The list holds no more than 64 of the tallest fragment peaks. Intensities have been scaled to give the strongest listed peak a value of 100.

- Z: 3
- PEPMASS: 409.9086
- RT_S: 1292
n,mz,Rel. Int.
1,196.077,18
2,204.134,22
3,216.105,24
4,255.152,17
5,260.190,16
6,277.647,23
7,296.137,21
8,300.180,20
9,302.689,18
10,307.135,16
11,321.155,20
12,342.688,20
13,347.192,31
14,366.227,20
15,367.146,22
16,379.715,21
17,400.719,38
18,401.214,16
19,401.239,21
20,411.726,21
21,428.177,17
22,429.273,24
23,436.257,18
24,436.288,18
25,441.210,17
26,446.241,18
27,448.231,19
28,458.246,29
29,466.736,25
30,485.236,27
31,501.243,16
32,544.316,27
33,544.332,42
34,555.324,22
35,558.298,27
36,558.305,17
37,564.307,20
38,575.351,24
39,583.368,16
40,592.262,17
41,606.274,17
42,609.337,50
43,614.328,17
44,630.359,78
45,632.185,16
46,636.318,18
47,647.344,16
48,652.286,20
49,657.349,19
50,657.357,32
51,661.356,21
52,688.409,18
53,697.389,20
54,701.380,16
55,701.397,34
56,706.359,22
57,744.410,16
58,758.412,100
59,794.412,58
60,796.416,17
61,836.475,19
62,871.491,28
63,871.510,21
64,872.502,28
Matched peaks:
204.134: y2
630.359: y6
701.397: y7
758.412: y8
379.715: y8++
871.491: y9
436.257: y9++
342.688: y7-NH3++
401.214: int ASNK
872.502: y9 iso1
Top candidate: SVAVIGASNKPGK
Match probability: 90%
Mods: none | Elemental formula: C53H94N16O17 | Precursor error: +4.6 ppm | Explained intensity: 23% | Source protein: Acetate--CoA ligase [ADP-forming] I (NEF87_001703, A0ABY6HPG9) | Position in protein: 17-29 | Protein's organism: Candidatus Lokiarchaeum | Precursor neutral mass: 1226.704 Da

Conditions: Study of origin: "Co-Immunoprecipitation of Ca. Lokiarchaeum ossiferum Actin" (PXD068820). Species: Candidatus Lokiarchaeum ossiferum. Conditions of this sample: material: formaldehyde-crosslinked cell lysate; treatment: anti-Lokiactin antibody pull-down; extract: immunoprecipitation, on-bead digest. The protease here was trypsin. These spectra were measured on timsTOF HT.